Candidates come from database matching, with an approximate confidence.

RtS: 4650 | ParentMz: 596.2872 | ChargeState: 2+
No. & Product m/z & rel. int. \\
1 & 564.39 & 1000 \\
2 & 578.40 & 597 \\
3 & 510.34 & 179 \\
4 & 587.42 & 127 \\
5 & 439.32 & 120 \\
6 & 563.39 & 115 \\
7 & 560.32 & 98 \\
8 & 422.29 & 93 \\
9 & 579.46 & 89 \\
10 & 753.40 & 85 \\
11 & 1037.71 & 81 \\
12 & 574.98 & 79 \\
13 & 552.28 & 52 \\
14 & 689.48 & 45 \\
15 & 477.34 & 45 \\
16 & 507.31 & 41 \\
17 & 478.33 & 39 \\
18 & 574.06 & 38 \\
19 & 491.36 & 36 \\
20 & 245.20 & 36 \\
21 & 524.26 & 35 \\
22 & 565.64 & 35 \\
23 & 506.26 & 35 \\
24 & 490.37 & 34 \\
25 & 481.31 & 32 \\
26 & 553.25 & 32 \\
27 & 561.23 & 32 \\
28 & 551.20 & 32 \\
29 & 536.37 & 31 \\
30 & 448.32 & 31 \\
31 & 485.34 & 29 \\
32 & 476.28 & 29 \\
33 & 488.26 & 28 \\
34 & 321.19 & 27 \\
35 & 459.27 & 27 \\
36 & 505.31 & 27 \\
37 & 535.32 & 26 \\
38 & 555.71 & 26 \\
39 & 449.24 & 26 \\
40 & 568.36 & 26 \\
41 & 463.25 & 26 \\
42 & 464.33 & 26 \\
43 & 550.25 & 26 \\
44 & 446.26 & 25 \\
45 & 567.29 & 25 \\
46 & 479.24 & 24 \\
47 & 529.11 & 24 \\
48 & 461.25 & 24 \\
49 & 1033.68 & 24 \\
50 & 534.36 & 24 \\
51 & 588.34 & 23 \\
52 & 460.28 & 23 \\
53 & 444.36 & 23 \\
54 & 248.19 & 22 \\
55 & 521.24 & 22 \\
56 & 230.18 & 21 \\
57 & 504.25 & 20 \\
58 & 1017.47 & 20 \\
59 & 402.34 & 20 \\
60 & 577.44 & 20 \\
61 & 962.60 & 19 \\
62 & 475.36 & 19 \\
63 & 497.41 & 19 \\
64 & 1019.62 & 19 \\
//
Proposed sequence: [+229.1629]-NFM[+15.9949]DTYR, probability 0.90
Elemental formula: C49[13C]4H79N12[15N]O16S
Theoretical neutral mass: 1190.5593 Da
Bonds covered: 3 of 6
Taxon: Mus musculus
Order not fixed by the main ion series: N1-F2, M3-D4, T5-Y6
Fragment ions:
  439.32 y(3)
  491.36 b(2)
  753.40 b(4)
  1017.47 b(6)
  321.19 y(2)-NH3
  422.29 y(3)-NH3
  536.37 y(4)-H2O
  587.42 precursor-H2O++

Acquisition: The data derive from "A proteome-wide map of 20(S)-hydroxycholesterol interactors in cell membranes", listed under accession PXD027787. Sampled organism(s): Mus musculus. Recorded for this sample: strain: NIH3T3; material: cell lysate; extract: biotinylated 20(S)-hydroxycholesterol probe pulldown; method: TMT10plex labelling, real-time search. Proteins were subjected to digestion with trypsin. Fragmentation was done with CID. MS2 resolution: low (0.5 m/z tolerance).